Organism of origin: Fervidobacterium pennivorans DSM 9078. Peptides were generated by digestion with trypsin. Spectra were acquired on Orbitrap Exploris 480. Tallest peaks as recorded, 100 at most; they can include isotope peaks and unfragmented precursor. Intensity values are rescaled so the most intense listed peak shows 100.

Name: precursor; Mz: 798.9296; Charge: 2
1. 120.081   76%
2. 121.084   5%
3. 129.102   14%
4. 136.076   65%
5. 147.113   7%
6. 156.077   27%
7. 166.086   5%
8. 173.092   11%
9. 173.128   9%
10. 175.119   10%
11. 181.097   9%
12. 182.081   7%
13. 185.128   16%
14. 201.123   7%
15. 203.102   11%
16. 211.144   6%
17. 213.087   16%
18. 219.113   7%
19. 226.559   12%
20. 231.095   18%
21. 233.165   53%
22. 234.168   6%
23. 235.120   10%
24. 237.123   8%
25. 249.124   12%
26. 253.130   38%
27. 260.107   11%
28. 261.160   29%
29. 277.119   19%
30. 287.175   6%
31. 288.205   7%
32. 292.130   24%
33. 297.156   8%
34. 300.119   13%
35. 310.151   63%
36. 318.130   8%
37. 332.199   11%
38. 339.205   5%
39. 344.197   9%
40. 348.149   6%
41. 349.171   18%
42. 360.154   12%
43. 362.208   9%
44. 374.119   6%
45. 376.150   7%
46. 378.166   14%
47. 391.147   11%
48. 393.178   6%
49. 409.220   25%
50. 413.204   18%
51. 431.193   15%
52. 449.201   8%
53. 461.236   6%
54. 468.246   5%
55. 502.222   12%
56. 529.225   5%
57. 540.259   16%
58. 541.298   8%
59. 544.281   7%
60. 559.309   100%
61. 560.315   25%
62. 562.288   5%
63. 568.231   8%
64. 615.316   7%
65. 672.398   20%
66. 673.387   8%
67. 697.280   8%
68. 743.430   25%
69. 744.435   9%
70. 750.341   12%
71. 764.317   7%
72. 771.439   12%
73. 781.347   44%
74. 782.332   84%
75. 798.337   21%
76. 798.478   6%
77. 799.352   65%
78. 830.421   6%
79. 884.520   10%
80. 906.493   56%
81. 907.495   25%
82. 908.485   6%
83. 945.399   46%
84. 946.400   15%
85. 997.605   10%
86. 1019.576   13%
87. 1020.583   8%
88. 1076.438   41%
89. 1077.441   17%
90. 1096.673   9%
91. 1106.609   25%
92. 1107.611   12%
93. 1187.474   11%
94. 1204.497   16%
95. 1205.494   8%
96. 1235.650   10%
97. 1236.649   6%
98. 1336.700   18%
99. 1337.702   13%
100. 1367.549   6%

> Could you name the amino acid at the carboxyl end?
That is lysine (K).

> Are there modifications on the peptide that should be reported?
None.

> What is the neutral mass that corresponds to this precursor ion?
1595.845 Da; that is (m/z − 1.00728) times 2.

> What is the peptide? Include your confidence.
LFTESIYALPLSDK
Confidence: high, 99%

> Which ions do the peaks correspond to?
{"147.113": "y1", "349.171": "y3", "559.309": "y5", "672.398": "y6", "743.430": "y7", "906.493": "y8", "1019.576": "y9", "1106.609": "y10", "1235.650": "y11", "1336.700": "y12", "261.160": "b2", "362.208": "b3", "129.102": "y1-H2O", "541.298": "y5-H2O", "344.197": "b3-H2O", "233.165": "a2", "300.119": "int(TES-H2O)", "318.130": "int(TES)", "360.154": "int(FTE-H2O)", "378.166": "int(FTE)", "413.204": "int(PLSD)", "120.081": "imm(F)", "136.076": "imm(Y)", "121.084": "imm(F) iso1", "234.168": "a2 iso1", "560.315": "y5 iso1", "744.435": "y7 iso1", "907.495": "y8 iso1", "1020.583": "y9 iso1", "1107.611": "y10 iso1", "1236.649": "y11 iso1", "1337.702": "y12 iso1"}
Likely also present: ETYQMFTEMMMR, charge 2, m/z 799.33; its peaks: y1 175.119, y5 697.280, y7 945.399, y8 1076.438, y9 1204.497